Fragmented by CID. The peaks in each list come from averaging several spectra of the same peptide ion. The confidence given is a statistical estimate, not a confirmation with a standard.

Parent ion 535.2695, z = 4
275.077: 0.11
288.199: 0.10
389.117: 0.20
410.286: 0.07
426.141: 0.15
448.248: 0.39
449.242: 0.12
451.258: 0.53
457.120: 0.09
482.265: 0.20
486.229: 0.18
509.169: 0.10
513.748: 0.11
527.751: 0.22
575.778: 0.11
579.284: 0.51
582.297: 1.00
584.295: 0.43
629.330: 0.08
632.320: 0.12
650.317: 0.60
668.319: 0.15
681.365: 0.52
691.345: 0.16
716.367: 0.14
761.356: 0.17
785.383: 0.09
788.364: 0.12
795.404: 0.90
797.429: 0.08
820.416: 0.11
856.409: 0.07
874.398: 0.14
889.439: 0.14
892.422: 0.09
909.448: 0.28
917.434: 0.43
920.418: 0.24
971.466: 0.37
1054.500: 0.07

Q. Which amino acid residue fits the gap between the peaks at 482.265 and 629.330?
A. The two peaks differ by 147.065; this matches phenylalanine (F), residue mass 147.068.

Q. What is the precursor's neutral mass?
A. 2137.049 Da, found by subtracting 1.00728 from the m/z and multiplying the difference by 4.

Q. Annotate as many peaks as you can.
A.
448.248  y4
579.284  y5
650.317  y6
874.398  y8
971.466  y9
486.229  y9^2
668.319  y12^2
482.265  b4
629.330  b5
716.367  b6
917.434  b8
1054.500  b9
527.751  b9^2
584.295  b10^2
889.439  b16^2
632.320  y6-H2O
856.409  y8-H2O
785.383  b7-H2O
575.778  b10-NH3^2

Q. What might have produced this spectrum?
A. LRPDFSSNHLPSHAMSSVR (very high, 99%)

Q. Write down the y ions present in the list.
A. y4, y5, y6, y8, y9 and y12.